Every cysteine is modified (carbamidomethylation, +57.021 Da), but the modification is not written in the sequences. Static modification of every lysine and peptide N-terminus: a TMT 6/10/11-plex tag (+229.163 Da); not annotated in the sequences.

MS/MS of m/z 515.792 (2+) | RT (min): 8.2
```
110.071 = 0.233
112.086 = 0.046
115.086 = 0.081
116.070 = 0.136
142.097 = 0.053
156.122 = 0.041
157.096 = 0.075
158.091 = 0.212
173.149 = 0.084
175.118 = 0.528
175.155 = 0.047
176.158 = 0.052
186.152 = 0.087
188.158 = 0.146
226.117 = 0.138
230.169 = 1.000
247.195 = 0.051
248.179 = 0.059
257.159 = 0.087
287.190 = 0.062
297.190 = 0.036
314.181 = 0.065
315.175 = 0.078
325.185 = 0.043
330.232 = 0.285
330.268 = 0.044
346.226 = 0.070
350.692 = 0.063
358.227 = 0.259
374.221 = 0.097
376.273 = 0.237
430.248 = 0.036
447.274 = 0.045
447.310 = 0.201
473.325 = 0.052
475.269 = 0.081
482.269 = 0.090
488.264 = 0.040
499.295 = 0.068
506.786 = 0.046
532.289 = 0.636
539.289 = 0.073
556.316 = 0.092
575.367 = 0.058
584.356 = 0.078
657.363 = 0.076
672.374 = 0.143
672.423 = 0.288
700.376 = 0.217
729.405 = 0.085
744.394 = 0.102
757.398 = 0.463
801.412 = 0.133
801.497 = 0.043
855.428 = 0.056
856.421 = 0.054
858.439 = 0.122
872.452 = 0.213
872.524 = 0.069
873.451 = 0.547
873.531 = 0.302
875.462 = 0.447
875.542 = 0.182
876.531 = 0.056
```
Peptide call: GSTGPAGVR
Match confidence: confident, 99%
Molecular formula: C40[13C]4H76N13[15N]O14
Bond coverage: 7 of 8
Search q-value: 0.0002
Peak identities:
```
110.071 = 0.233 "n/a"
112.086 = 0.046 "R-17 immonium"
115.086 = 0.081 "n/a"
116.070 = 0.136 "n/a"
142.097 = 0.053 "n/a"
156.122 = 0.041 "n/a"
157.096 = 0.075 "n/a"
158.091 = 0.212 "y1-17"
173.149 = 0.084 "n/a"
175.118 = 0.528 "y1"
175.155 = 0.047 "n/a"
176.158 = 0.052 "n/a"
186.152 = 0.087 "n/a"
188.158 = 0.146 "n/a"
226.117 = 0.138 "GPA internal"
230.169 = 1.000 "tag ion"
247.195 = 0.051 "n/a"
248.179 = 0.059 "n/a"
257.159 = 0.087 "y2-17"
287.190 = 0.062 "b1"
297.190 = 0.036 "n/a"
314.181 = 0.065 "y3-17"
315.175 = 0.078 "n/a"
325.185 = 0.043 "PAGV internal"
330.232 = 0.285 "n/a"
330.268 = 0.044 "n/a"
346.226 = 0.070 "a2"
350.692 = 0.063 "n/a"
358.227 = 0.259 "n/a"
374.221 = 0.097 "b2"
376.273 = 0.237 "n/a"
430.248 = 0.036 "n/a"
447.274 = 0.045 "a3"
447.310 = 0.201 "n/a"
473.325 = 0.052 "n/a"
475.269 = 0.081 "b3"
482.269 = 0.090 "y5-17"
488.264 = 0.040 "n/a"
499.295 = 0.068 "y5"
506.786 = 0.046 "p-18^2"
532.289 = 0.636 "b4"
539.289 = 0.073 "y6-17"
556.316 = 0.092 "y6"
575.367 = 0.058 "n/a"
584.356 = 0.078 "n/a"
657.363 = 0.076 "y7"
672.374 = 0.143 "n/a"
672.423 = 0.288 "n/a"
700.376 = 0.217 "b6"
729.405 = 0.085 "a7"
744.394 = 0.102 "y8"
757.398 = 0.463 "b7"
801.412 = 0.133 "n/a"
801.497 = 0.043 "n/a"
855.428 = 0.056 "n/a"
856.421 = 0.054 "n/a"
858.439 = 0.122 "n/a"
872.452 = 0.213 "n/a"
872.524 = 0.069 "n/a"
873.451 = 0.547 "n/a"
873.531 = 0.302 "n/a"
875.462 = 0.447 "n/a"
875.542 = 0.182 "n/a"
876.531 = 0.056 "n/a"
```

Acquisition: They suggest casein labelled with tandem mass tags (TMT) and measured in four runs, possibly as a method or standard test. The proteins had been digested by trypsin. Dissociation method: HCD.